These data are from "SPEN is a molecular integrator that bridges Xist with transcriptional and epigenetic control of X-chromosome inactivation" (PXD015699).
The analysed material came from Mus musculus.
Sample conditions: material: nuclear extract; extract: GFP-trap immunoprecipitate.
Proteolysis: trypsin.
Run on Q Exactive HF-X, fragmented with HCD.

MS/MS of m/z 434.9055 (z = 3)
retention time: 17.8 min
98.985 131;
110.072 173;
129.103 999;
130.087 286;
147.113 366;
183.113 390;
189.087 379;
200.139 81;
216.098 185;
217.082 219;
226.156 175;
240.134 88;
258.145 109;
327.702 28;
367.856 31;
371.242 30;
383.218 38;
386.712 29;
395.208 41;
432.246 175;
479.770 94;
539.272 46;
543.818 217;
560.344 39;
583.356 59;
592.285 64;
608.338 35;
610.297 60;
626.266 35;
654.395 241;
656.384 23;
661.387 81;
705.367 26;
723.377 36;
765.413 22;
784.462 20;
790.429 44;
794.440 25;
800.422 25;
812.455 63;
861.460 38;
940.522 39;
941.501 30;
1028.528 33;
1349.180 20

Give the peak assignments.
y1-H2O	129.103
y1-NH3	130.087
y1	147.113
a2	189.087
b2	217.082
y2-NH3	258.145
y8++	479.770
y9++	543.818
y10++	608.338
b7	800.422
y8-H2O	940.522
y8-NH3	941.501

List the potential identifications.
SEKVRAEVEQK - 0.99

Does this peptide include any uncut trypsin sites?
After K3 and R5; 2 in total.